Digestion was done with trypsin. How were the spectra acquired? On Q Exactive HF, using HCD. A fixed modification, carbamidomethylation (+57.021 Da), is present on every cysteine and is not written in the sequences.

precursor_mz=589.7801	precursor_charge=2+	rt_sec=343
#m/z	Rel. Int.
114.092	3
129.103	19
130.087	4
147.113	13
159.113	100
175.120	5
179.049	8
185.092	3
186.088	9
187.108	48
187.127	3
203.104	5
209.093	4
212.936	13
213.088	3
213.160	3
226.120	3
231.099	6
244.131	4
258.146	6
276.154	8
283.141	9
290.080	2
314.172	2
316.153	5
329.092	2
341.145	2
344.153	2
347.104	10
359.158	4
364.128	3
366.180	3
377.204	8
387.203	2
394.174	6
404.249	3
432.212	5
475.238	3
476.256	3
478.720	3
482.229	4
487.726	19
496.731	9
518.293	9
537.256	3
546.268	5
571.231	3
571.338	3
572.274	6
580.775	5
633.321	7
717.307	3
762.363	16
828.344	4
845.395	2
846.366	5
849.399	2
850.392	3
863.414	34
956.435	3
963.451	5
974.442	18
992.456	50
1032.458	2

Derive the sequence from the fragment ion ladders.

For the precursor at m/z 589.7801 in charge state 2+, the neutral mass is 1177.546 Da.

Start at 19.018 (water plus a proton) and follow the y series from the C-terminus:
y1 147.113: +128.095 = K
y2 276.154: +129.041 = E
y3 404.249: +128.095 = K
y4 518.293: +114.044 = N
y5 633.321: +115.028 = D
y6 762.363: +129.042 = E
y7 863.414: +101.051 = T
y8 992.456: +129.042 = E
From the end of the y ladder to the whole peptide (MH+): 186.10 = a gap consistent with W, or S + V

The b ions, taken from the N-terminus, build up from a proton (1.007):
b2 187.108: +186.101 = a gap consistent with S + V
b3 316.153: +129.045 = E
b? 1032.458: +716.305 = residues not identified by this step
Last b -> MH+ - H2O (whole peptide): 128.08 = K

Putting the steps together: [gap 186.101]ETEDNKEK. This is not a full sequence.

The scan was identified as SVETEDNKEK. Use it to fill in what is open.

Gap 186.101 -> SV (186.100)
The whole peptide comes to 1177.546 Da, against 1177.546 measured.

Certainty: 0.99
Assignments:
| m/z | ion |
|---|---|
| 129.10 | y(1)-H2O |
| 130.09 | y(1)-NH3 |
| 147.11 | y(1) |
| 159.11 | a(2) |
| 187.11 | b(2) |
| 203.10 | int. ET-CO |
| 213.09 | int. ET-H2O |
| 231.10 | int. ET |
| 258.15 | y(2)-H2O |
| 276.15 | y(2) |
| 316.15 | b(3) |
| 404.25 | y(3) |
| 432.21 | y(7)²⁺ |
| 487.73 | y(8)-H2O²⁺ |
| 496.73 | y(8)²⁺ |
| 518.29 | y(4) |
| 537.26 | y(9)-H2O²⁺ |
| 546.27 | y(9)²⁺ |
| 580.78 | precursor-H2O²⁺ |
| 633.32 | y(5) |
| 762.36 | y(6) |
| 845.40 | y(7)-H2O |
| 863.41 | y(7) |
| 974.44 | y(8)-H2O |
| 992.46 | y(8) |
| 1032.46 | b(9) |